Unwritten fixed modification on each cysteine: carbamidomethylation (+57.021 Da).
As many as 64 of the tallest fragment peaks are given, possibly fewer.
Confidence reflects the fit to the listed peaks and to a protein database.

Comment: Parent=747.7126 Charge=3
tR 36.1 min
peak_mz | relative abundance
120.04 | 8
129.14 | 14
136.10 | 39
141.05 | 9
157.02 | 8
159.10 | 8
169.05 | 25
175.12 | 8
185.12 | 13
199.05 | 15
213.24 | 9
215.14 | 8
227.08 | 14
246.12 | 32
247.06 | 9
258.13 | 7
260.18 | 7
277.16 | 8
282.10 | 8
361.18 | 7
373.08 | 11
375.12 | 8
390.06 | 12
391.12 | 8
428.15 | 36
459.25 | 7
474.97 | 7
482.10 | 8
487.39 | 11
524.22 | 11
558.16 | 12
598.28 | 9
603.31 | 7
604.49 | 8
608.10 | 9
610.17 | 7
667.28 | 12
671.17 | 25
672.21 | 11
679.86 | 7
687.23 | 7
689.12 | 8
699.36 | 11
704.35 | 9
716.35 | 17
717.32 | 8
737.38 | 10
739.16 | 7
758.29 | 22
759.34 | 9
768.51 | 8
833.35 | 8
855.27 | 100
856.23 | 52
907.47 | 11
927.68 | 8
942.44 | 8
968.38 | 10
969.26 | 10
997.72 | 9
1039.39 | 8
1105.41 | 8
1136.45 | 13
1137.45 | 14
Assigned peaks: 855.27 y7, 856.23 y7 M+1, 136.10 Imm-Y, 428.15 y7^2+, 246.12 y2, 671.17 y5, 758.29 y6, 716.35 b6, 1136.45 y10, 185.12 a2, 699.36 b6-17, 524.22 y4, 672.21 y5 M+1, 968.38 y8, 213.24 b2, 759.34 y6 M+1, 717.32 b6 M+1, 942.44 b8, 120.04 Imm-F, 1039.39 y9, 1105.41 b9, 157.02 y1-18, 175.12 y1, 603.31 b5, 361.18 y3
Proposed peptides:
1) LVEFNLPEYPALPSFYDAR: 0.99
Modifications: none
Molecular formula: C107H153N23O30
Bond coverage: 14 of 18
Protein match: Splicing factor SRp54 (Srp54, O61646)
Organism: Drosophila melanogaster
Observed mass: 2240.116 Da

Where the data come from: Organisms in this study: Drosophila melanogaster and Homo sapiens. The proteins underwent trypsin digestion. The data come from Orbitrap Fusion. Fragment masses are of low resolution, good to about 0.5 m/z.